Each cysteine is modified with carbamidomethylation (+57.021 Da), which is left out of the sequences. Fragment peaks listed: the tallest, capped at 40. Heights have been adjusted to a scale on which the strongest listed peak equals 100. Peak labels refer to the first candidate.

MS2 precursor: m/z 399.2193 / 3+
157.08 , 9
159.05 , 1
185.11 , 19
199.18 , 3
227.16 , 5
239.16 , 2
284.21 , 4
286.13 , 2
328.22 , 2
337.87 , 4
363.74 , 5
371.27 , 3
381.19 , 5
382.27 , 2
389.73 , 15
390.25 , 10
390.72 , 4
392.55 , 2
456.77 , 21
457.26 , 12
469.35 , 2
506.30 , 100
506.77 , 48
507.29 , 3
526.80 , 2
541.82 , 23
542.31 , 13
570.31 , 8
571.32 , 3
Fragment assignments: 363.74: y7++; 456.77: y9++; 506.30: y10++; 541.82: y11++; 185.11: b2; 284.21: b3; 157.08: a2
Sequences that fit:
  LAVGESHGAQVK (90%)
Modifications: none
Monoisotopic mass: 1194.6357 Da
Explained intensity: 55%
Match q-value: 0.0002
Protein match: ATP-dependent RNA helicase DeaD (deaD, A0A1E7YSS2)
Protein positions: 488-499
Precursor neutral mass: 1194.636 Da
Residues the ladder does not order: G4-E5, S6-K12

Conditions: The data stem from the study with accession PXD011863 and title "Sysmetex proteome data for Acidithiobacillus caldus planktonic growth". Sample source (organism): Acidithiobacillus caldus. Sample conditions: material: planktonic cells. The proteins were cleaved with trypsin. MS/MS acquired on LTQ Orbitrap Elite. Expect fragment mass errors of up to 0.5 m/z.